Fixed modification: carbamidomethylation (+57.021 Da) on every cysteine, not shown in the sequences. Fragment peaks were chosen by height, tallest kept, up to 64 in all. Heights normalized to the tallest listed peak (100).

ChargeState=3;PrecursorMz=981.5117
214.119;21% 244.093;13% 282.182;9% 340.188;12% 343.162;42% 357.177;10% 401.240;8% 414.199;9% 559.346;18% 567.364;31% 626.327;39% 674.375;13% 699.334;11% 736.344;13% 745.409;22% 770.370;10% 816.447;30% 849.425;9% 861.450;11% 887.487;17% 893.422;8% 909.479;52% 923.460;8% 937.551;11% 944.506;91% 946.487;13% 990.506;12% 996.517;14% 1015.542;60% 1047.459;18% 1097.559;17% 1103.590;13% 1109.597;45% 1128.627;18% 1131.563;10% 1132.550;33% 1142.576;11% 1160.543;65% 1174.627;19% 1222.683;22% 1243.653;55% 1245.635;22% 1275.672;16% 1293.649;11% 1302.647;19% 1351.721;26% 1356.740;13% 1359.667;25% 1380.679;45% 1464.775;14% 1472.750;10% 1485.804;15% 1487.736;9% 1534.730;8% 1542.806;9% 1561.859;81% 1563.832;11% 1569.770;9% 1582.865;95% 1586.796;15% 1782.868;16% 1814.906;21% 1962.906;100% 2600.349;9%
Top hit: VNELGGPLAAHQDVNAIDLAGAAADAELVK
Confidence: very likely
Next best: n/a
PTMs: none | Calculated monoisotopic mass: 2941.5145 Da | Mass error: -0.4 ppm | Share of listed intensity explained: 32% | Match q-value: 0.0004 | Protein: NAD/NADP-dependent betaine aldehyde dehydrogenase (betB1, A0ABY3Z0Z9) | Location: 214-243 | Protein's organism: Streptomyces rimosus | Measured neutral mass: 2941.513 Da | Residues the ladder does not order: V1-N2, L4-D13, V14-A16, A26-K30
Fragment assignments: y10 at 944.506, y11 at 1015.542, y13 at 1243.653, b3 at 343.162, y8 at 816.447, y7 at 745.409, b2 at 214.119, b18 at 1814.906, b13 at 1302.647, y5 at 559.346, y12 at 1128.627, y9 at 887.487, b16 at 1586.796, y14 at 1356.740, y6 at 674.375, internal NEL at 357.177, internal PLA at 282.182, b16-17 at 1569.770, internal NELG at 414.199

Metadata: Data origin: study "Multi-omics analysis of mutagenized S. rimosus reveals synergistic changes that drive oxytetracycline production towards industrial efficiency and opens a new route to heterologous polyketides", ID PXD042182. Species sampled: Streptomyces rimosus subsp. rimosus. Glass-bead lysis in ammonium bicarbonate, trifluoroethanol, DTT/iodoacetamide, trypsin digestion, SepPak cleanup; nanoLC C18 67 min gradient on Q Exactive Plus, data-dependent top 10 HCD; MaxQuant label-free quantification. Proteins were subjected to digestion with trypsin. The software merged each recognised isotope cluster into one peak at charge 1.